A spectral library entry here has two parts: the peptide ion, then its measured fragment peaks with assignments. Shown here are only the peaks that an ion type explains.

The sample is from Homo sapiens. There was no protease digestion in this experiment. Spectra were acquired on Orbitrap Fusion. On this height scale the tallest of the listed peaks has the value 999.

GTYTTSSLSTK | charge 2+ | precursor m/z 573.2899
(129.102,72) [y1-H2O] (130.086,27) [y1-NH3] (136.076,999) [Y immonium] (147.113,60) [y1]
(159.077,82) [b2] (237.124,157) [int(TY-CO)] (247.108,44) [int(TY-H2O)] (248.160,79) [y2]
(265.119,109) [int(TY)] (304.130,122) [b3-H2O] (335.194,205) [y3] (423.188,24) [b4]
(448.277,93) [y4] (535.309,149) [y5] (622.342,396) [y6] (705.381,108) [y7-H2O]
(723.390,879) [y7] (806.426,100) [y8-H2O] (824.439,815) [y8] (969.489,86) [y9-H2O]
(987.502,285) [y9]
Confidence: 99%

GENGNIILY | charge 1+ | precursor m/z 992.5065
(285.156,207) [int(GNI)] (286.115,440) [int(NGN)] (358.135,142) [b4] (399.199,386) [int(NGNI)]
(455.152,622) [b5-NH3] (472.178,176) [b5] (557.269,198) [a6] (567.249,151) [b6-H2O]
(568.237,999) [b6-NH3] (585.263,570) [b6] (681.321,315) [b7-NH3] (698.347,228) [b7]
Confidence: 98%